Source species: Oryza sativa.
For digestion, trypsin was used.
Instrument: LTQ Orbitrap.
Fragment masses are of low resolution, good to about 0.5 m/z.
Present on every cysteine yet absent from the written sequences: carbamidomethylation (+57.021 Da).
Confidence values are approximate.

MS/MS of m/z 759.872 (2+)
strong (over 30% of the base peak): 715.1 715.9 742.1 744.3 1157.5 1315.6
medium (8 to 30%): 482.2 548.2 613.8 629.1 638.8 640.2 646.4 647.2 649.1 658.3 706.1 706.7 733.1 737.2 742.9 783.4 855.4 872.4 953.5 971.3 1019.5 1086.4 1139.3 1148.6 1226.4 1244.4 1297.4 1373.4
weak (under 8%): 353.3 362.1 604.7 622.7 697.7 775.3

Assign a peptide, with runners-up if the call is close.
ELQEFKPVDASANA
Match confidence: firm
Runners-up: none in contention

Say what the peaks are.
362.1 -> y4 | 548.2 -> y6 | 744.3 -> y8 | 1019.5 -> y10 | 1148.6 -> y11 | 638.8 -> y12++ | 775.3 -> b6 | 1086.4 -> b9 | 1157.5 -> b10 | 622.7 -> b11++ | 1315.6 -> b12 | 658.3 -> b12++ | 715.1 -> b13++ | 353.3 -> b3-H2O | 482.2 -> b4-H2O | 953.5 -> b8-H2O | 647.2 -> b5 or y7 | 855.4 -> b7-NH3 or y9-NH3 | 872.4 -> y9 or b7

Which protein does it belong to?
Cysteine proteinase inhibitor 1 (Os01g0803200, P09229), residues 127 to 140; number of other genes with the same peptide: 1.

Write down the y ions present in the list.
y4, y6, y8, y10, y11 and y12.

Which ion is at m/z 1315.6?
The peak at m/z 1315.6 is b12: the first 12 residues (ELQEFKPVDASA), charge 1+.

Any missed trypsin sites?
No missed cleavages.